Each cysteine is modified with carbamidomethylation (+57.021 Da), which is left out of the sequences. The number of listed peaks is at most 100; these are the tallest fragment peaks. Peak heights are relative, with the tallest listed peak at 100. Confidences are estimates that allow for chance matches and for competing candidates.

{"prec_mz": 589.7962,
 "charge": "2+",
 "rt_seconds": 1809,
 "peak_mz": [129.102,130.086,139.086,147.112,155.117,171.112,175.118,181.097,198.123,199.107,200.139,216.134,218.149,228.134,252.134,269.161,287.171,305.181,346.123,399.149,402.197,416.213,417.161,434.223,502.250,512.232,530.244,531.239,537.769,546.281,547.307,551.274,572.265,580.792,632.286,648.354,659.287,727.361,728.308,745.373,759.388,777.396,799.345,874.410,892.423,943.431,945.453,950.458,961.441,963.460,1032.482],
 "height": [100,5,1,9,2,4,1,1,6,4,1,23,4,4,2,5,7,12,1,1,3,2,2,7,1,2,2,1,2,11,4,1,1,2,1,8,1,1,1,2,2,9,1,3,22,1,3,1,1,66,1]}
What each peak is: 129.102 -> y1-H2O; 963.460 -> y9; 216.134 -> b2; 892.423 -> y8; 305.181 -> y3; 546.281 -> y10++; 777.396 -> y7; 147.112 -> y1; 648.354 -> y6; 287.171 -> b3; 434.223 -> y4; 198.123 -> b2-H2O; 130.086 -> y1-NH3; 269.161 -> b3-H2O; 547.307 -> y5; 199.107 -> b2-NH3; 218.149 -> y2; 945.453 -> y9-H2O; 874.410 -> b8; 402.197 -> b4; 580.792 -> precursor-H2O++; 416.213 -> y4-H2O; 745.373 -> b7; 759.388 -> y7-H2O; 537.769 -> y10-NH3++; 417.161 -> ADET internal; 531.239 -> b5; 943.431 -> b9-H2O; 200.139 -> y2-H2O; 346.123 -> DET internal; 1032.482 -> b10; 632.286 -> b6; 961.441 -> b9; 727.361 -> b7-H2O
Candidate sequences:
#1 SKADETLESAK, 99%
PTMs: none; Monoisotopic mass: 1177.5826 Da; Error: -4.1 ppm; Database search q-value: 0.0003

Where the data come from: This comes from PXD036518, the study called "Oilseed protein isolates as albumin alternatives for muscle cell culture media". Recorded for this sample: organism: Brassica napus; material: rapeseed protein isolate; extract: alkaline extraction, acid precipitation, soluble at pH 7.2, ultrafiltration 3 kDa. The protein sample was treated with trypsin for digestion. Spectra were recorded on Orbitrap Exploris 480 using HCD fragmentation.